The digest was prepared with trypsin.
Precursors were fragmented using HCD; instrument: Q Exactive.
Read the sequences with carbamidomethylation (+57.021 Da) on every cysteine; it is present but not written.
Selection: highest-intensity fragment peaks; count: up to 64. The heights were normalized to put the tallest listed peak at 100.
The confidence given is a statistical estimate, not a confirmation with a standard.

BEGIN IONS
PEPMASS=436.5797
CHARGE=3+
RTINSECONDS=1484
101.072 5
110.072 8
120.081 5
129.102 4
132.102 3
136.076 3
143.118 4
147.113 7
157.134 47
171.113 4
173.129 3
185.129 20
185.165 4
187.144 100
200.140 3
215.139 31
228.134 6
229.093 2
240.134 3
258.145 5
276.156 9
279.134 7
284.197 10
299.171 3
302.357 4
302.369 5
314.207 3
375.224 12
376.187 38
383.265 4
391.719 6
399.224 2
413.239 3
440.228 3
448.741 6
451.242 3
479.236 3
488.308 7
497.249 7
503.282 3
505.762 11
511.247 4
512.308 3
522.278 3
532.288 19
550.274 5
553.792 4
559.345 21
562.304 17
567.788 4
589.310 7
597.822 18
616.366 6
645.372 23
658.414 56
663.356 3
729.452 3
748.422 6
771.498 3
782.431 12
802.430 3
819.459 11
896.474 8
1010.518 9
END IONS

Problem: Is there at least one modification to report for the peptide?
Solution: No reportable modification.

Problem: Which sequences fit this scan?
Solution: LAINNHLRPPY (firm)

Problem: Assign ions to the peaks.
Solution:
* 110.07 = imm(H)
* 136.08 = imm(Y)
* 157.13 = a2
* 185.13 = b2
* 200.14 = internal IN-28
* 228.13 = internal IN
* 229.09 = internal NN
* 279.13 = y2
* 299.17 = internal AIN
* 376.19 = y3
* 391.72 = y6^2+
* 440.23 = y7-17^2+
* 448.74 = y7^2+
* 479.24 = internal INNH
* 497.25 = y8-17^2+
* 505.76 = y8^2+
* 532.29 = y4
* 553.79 = y9-17^2+
* 562.30 = y9^2+
* 589.31 = y10-17^2+
* 597.82 = y10^2+
* 645.37 = y5
* 663.36 = b6
* 782.43 = y6
* 896.47 = y7
* 1010.52 = y8